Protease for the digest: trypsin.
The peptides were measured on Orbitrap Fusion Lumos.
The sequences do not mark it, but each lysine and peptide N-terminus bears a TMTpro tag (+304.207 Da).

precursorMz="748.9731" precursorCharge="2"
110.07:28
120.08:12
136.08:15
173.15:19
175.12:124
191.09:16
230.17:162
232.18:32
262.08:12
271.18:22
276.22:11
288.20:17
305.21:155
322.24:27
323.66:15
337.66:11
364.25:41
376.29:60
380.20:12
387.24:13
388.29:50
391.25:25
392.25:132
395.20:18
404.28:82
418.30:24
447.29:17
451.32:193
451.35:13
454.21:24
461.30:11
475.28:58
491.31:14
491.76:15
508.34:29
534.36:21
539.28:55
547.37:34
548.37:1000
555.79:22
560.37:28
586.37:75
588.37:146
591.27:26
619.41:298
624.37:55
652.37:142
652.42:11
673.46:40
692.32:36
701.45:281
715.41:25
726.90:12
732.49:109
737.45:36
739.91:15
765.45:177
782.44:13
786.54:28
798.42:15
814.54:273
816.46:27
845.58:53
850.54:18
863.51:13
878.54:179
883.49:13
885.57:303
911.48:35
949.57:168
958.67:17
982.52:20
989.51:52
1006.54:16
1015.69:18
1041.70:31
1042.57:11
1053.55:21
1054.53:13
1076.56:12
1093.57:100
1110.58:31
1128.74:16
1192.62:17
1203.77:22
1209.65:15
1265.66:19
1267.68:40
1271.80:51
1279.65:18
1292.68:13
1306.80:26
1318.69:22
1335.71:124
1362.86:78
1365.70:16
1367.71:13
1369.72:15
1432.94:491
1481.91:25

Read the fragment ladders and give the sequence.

The precursor is at m/z 748.9731, its charge is 2+, and its neutral mass is 1495.932 Da.

The y series goes from the C-terminus, and its starting value is water plus a proton (19.018):
y1 451.32: +432.30 = K(+304.21)
y2 548.37: +97.05 = P
y3 619.41: +71.04 = A
y4 732.49: +113.08 = L/I
y5 845.58: +113.09 = L/I
y6 958.67: +113.09 = L/I
Interval from the last y ion to the full peptide (MH+): 538.27 = possibly C + M, or M(+15.99) + S, after taking off the terminal +304.21

b series (read from the N-terminus; start 1.007, a proton):
b1 392.25: +391.24 = S with the terminal +304.21
b2 539.28: +147.03 = M(+15.99)
b3 652.37: +113.09 = L/I
b4 765.45: +113.08 = L/I
b5 878.54: +113.09 = L/I
b6 949.57: +71.03 = A
MH+ minus water minus the last b ion: 529.36 = possibly K(+304.21) + P

This spectrum was matched to SM[Oxidation]LLLAPK, which has a computed mass of 1495.929 Da. Caveat: nothing in these steps tells L from I.

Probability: 99%
What each peak is: {"305.21": "intact tag", "364.25": "a1", "392.25": "b1", "451.32": "y1", "475.28": "b2-CH4SO", "539.28": "b2", "548.37": "y2", "588.37": "b3-CH4SO", "619.41": "y3", "624.37": "a3", "652.37": "b3", "701.45": "b4-CH4SO", "732.49": "y4", "737.45": "a4", "765.45": "b4", "814.54": "b5-CH4SO", "845.58": "y5", "850.54": "a5", "878.54": "b5", "885.57": "b6-CH4SO", "949.57": "b6", "958.67": "y6", "1041.70": "y7-CH4SO"}